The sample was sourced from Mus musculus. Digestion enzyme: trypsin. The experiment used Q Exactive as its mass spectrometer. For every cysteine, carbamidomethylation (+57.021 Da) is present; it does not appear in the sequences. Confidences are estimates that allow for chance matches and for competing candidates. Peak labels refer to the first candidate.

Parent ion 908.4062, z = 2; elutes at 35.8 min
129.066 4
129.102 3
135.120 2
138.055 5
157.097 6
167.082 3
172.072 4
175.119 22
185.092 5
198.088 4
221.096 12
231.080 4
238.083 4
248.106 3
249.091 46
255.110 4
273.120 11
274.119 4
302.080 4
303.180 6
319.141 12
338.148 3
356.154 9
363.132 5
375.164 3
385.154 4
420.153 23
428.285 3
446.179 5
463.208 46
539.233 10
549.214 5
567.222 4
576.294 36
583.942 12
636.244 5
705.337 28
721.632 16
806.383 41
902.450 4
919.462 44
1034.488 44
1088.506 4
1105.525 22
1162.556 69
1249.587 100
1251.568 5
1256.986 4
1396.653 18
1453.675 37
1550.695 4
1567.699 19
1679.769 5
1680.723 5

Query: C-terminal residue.
Arginine, written R.

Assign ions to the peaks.
internal-GA (129.066) | internal-NG (172.072) | y(1) (175.119) | b(2)-CH4SO (185.092) | a(2) (221.096) | b(2)-H2O (231.080) | b(2) (249.091) | internal-TNG-H2O (255.110) | internal-TNG (273.120) | y(2) (303.180) | internal-NGF (319.141) | b(4)-CH4SO (356.154) | b(3) (363.132) | b(4) (420.153) | y(3)-NH3 (446.179) | y(3) (463.208) | b(5)-H2O (549.214) | b(5) (567.222) | y(4) (576.294) | b(6)-H2O (636.244) | y(5) (705.337) | y(6) (806.383) | y(7)-NH3 (902.450) | y(7) (919.462) | y(8) (1034.488) | y(9)-NH3 (1088.506) | y(9) (1105.525) | y(10) (1162.556) | y(11) (1249.587) | y(12) (1396.653) | y(13) (1453.675) | y(14)-NH3 (1550.695) | y(14) (1567.699)

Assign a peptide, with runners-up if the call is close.
M(ox)TNGFSGADLTEICQR
Certainty: 99%
Not ruled out: -

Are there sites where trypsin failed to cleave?
Missed sites: 0.

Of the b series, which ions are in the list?
b2, b3, b4 and b5.